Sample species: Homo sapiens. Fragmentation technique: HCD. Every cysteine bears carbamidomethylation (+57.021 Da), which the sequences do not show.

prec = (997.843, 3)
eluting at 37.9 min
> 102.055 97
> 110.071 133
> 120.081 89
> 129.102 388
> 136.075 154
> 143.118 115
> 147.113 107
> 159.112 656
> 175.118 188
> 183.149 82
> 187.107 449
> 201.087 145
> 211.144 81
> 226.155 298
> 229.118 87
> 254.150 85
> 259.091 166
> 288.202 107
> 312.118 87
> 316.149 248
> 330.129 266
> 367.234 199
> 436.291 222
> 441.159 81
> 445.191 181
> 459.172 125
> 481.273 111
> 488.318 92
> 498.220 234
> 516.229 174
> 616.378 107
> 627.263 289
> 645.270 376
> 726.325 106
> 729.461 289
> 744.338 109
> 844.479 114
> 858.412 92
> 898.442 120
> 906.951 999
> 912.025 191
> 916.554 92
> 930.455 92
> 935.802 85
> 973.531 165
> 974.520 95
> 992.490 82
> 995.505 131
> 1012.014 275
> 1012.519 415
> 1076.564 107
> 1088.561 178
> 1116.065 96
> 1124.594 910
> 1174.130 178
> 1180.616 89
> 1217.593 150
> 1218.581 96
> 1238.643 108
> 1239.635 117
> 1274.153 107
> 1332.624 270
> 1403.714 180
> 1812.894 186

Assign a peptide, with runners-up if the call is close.
1. SVEEAEVPKPLPPASKDEDEDIQSILR	0.99

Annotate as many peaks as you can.
immonium E: 102.055
a2: 159.112
y1: 175.118
int. PL-CO: 183.149
b2: 187.107
int. EA: 201.087
int. PL: 211.144
int. PK: 226.155
int. VE: 229.118
int. EE: 259.091
y2: 288.202
int. EEA-H2O: 312.118
b3: 316.149
int. EEA: 330.129
int. PKPL: 436.291
b4: 445.191
int. EEAE: 459.172
int. PPASK: 481.273
y4: 488.318
b5-H2O: 498.220
b5: 516.229
y5: 616.378
b6-H2O: 627.263
b6: 645.270
b7-H2O: 726.325
y6: 729.461
b7: 744.338
y7: 844.479
y15(2+): 858.412
y16-NH3(2+): 898.442
y16(2+): 906.951
y25(3+): 935.802
y8: 973.531
y18(2+): 1012.014
y18(2+) isotope: 1012.519
y9: 1088.561
y20-NH3(2+): 1116.065
y20(2+): 1124.594
y21(2+): 1174.130
y10: 1217.593
y22(2+): 1238.643
y23(2+): 1274.153
y11: 1332.624
y16: 1812.894